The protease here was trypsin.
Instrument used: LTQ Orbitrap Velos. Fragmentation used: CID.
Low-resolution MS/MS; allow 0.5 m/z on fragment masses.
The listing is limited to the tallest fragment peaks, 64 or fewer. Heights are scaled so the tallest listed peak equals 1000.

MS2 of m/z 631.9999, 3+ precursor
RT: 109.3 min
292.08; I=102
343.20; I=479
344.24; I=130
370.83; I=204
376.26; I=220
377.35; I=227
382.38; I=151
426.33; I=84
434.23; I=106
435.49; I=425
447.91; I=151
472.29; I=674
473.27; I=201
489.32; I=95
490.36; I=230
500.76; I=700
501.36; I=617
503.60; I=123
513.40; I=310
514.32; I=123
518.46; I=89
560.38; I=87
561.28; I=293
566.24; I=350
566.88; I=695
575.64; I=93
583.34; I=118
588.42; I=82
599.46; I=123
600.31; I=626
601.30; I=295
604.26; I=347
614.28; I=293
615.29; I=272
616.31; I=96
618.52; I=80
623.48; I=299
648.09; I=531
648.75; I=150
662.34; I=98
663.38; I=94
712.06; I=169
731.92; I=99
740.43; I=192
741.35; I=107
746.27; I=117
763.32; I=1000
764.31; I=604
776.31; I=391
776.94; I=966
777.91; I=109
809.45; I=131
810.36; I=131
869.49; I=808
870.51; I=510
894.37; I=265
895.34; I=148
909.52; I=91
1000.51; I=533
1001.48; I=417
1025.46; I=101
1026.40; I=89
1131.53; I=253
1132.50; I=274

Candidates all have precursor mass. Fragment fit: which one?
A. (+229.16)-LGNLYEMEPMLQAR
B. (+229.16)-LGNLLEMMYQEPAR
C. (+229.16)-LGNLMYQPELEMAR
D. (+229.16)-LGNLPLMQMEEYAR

B; (+229.16)-LGNLLEMMYQEPAR. Matched b and y fragment ions: 4 for A, 15 for B, 4 for C and 3 for D.

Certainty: very high, 99%
Fragment assignments: 472.29 is y4 | 600.31 is y5 | 763.32 is y6 | 894.37 is y7 | 447.91 is y7^2 | 1025.46 is y8 | 513.40 is y8^2 | 740.43 is b5 | 869.49 is b6 | 1000.51 is b7 | 500.76 is b7^2 | 1131.53 is b8 | 566.24 is b8^2 | 648.09 is b9^2 | 712.06 is b10^2 | 746.27 is y6-17 | 343.20 is y3 or b1 | 382.38 is y6^2 or b2-18 | 776.31 is y13^2 or b11^2 | 473.27 is y4 M+1 | 601.30 is y5 M+1 | 741.35 is b5 M+1 | 764.31 is y6 M+1 | 870.51 is b6 M+1 | 895.34 is y7 M+1 | 1001.48 is b7 M+1